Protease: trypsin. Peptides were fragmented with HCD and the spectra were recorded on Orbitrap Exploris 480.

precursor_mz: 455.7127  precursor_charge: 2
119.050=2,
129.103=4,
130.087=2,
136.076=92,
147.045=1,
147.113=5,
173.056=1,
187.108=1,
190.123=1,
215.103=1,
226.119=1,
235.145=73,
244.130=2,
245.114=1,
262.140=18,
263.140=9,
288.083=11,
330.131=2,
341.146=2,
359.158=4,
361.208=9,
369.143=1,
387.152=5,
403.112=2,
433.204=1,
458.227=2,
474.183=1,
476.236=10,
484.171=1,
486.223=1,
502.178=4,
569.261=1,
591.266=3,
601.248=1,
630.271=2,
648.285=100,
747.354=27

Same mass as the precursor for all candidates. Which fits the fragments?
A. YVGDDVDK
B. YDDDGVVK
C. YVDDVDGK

Candidate A. In terms of matched b and y ions, the counts are 8 for A, 2 for B and 4 for C.

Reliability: secure, 99%
What each peak is: 129.103 y1-H2O, 130.087 y1-NH3, 136.076 immonium Y, 147.113 y1, 173.056 internal GD, 187.108 internal DV-CO, 215.103 internal DV, 235.145 a2, 244.130 y2-H2O, 245.114 y2-NH3, 262.140 y2, 263.140 b2, 288.083 internal GDD, 330.131 internal DDV, 361.208 y3, 387.152 internal VGDD, 458.227 y4-H2O, 476.236 y4, 591.266 y5, 630.271 y6-H2O, 648.285 y6, 747.354 y7